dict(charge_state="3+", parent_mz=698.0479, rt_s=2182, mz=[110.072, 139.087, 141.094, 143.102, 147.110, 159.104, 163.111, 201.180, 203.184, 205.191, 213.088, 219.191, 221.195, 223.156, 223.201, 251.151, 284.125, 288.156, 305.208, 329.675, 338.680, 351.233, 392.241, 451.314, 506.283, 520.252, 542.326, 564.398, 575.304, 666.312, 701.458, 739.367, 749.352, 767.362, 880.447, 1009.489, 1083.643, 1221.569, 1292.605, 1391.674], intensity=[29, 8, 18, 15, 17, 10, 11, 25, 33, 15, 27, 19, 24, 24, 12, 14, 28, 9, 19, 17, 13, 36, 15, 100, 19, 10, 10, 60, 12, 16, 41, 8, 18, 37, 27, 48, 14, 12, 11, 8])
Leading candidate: (+304.21)-SNC(+57.02)TIEPDAVHIK(+304.21)
Confidence: confident, 99%
Formula: C76[13C]14H150N24[15N]2O28S
Theoretical neutral mass: 2091.1244 Da
Precursor error: -1.2 ppm
Explained intensity: 69%
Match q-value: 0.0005
Fragment assignments:
| m/z | ion |
|---|---|
| 110.072 | imm. H |
| 213.088 | internal PD |
| 223.156 | internal HI-CO |
| 251.151 | internal HI |
| 284.125 | internal PDA |
| 351.233 | y3++ |
| 392.241 | b1 |
| 451.314 | y1 |
| 506.283 | b2 |
| 520.252 | internal PDAVH |
| 542.326 | y7++ |
| 564.398 | y2 |
| 666.312 | b3 |
| 701.458 | y3 |
| 739.367 | a4 |
| 749.352 | b4-H2O |
| 767.362 | b4 |
| 880.447 | b5 |
| 1009.489 | b6 |
| 1083.643 | y7 |
| 1221.569 | b8 |
| 1292.605 | b9 |
| 1391.674 | b10 |

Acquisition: Sample from Sus scrofa domesticus. Sample conditions: run type: fraction series; strain: Duroc x Landrace x Large White crossbred; material: longissimus dorsi skeletal muscle; multiplexed diets: control (1.31% lysine), lysine deficiency (0.83% lysine), lysine rescue, pooled reference; fraction: 10. The digesting enzyme was trypsin. For these measurements the instrument was Orbitrap Fusion and fragmentation was done by HCD.